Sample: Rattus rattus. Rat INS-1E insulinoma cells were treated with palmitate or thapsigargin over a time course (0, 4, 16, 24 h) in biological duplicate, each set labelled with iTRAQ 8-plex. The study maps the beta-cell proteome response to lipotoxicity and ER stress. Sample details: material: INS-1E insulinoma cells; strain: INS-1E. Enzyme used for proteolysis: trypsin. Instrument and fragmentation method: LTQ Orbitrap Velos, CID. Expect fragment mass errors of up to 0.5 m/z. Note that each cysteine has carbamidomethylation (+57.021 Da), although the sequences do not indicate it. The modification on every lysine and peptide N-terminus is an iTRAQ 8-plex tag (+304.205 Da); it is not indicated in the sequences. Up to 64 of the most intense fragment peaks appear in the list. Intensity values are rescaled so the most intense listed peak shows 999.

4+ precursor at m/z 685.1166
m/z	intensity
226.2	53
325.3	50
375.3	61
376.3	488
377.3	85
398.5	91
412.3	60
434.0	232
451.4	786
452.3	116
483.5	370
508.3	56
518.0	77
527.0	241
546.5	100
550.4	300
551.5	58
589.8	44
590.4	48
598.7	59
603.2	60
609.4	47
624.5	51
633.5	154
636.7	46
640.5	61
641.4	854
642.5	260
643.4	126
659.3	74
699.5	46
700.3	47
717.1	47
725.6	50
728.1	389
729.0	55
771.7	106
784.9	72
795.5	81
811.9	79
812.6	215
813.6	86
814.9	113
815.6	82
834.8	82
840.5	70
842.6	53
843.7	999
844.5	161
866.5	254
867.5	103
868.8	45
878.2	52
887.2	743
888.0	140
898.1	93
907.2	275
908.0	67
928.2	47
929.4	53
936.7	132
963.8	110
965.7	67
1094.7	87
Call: APPAPGAVSGSSGEVDELFDVK, 99%
Theoretical neutral mass: 2736.4431 Da
Precursor mass error: -2.1 ppm
Share of listed intensity explained: 76%
Cleavages seen: 16 of 21
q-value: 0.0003
Neutral mass: 2736.437 Da
Peak assignments: 226.2 y1^2, 376.3 b1, 377.3 b1 13C, 434.0 b7^2, 451.4 y1, 452.3 y1 13C, 483.5 b8^2, 527.0 b9^2, 550.4 y2, 551.5 y2 13C, 633.5 b12-H2O^2, 641.4 b4, 699.5 y9^2, 728.1 y10^2, 771.7 y11^2, 784.9 b15^2, 795.5 b6, 812.6 y4, 813.6 y4 13C, 814.9 y12^2, 842.6 b16^2, 843.7 y13^2, 866.5 b7, 867.5 b7 13C, 887.2 y14^2, 898.1 b17-H2O^2, 907.2 b17^2, 936.7 y15^2, 963.8 b18^2, 965.7 b8, 1094.7 b20^2